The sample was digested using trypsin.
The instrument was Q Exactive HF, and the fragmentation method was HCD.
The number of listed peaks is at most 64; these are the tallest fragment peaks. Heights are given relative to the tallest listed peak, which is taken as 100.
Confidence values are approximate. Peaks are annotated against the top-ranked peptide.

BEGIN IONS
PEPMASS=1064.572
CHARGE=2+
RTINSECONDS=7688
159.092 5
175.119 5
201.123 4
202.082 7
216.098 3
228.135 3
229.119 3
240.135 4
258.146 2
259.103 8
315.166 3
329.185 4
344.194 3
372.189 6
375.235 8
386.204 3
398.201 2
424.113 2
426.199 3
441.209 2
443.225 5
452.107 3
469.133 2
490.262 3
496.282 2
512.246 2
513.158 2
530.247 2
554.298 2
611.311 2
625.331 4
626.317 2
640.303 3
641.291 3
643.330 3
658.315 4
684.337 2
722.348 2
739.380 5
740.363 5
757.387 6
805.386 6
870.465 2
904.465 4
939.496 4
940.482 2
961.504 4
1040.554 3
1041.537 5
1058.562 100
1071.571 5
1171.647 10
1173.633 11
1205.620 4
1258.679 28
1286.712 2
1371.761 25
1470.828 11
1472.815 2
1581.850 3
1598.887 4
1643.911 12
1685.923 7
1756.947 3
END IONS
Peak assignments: 175.119 -> y1, 375.235 -> y3, 490.262 -> y4, 961.504 -> y8, 1058.562 -> y9, 1171.647 -> y10, 1258.679 -> y11, 1371.761 -> y12, 1470.828 -> y13, 1598.887 -> y14, 1685.923 -> y15, 1756.947 -> y16, 202.082 -> b2, 259.103 -> b3, 372.189 -> b4, 443.225 -> b5, 658.315 -> b7, 757.387 -> b8, 870.465 -> b9, 1040.554 -> y9-H2O, 1041.537 -> y9-NH3, 1581.850 -> y14-NH3, 426.199 -> b5-NH3, 512.246 -> b6-H2O, 640.303 -> b7-H2O, 641.291 -> b7-NH3, 739.380 -> b8-H2O, 740.363 -> b8-NH3, 939.496 -> b10-H2O, 344.194 -> a4, 201.123 -> int IS, 216.098 -> int SQ, 228.135 -> int QV, 229.119 -> int DL, 240.135 -> int SGL-H2O, 258.146 -> int SGL, 315.166 -> int SQV, 329.185 -> int SGLA, 386.204 -> int ASQV, 684.337 -> int PPFQVD
Possible identities:
#1 NSGLASQVISIPPFQVDLSR | 99%
Molecular formula: C94H154N26O30
Bond coverage: 14 of 19
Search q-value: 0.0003
Neutral mass: 2127.129 Da
Order not fixed by the main ion series: N1-S2, P13-V16, L18-S19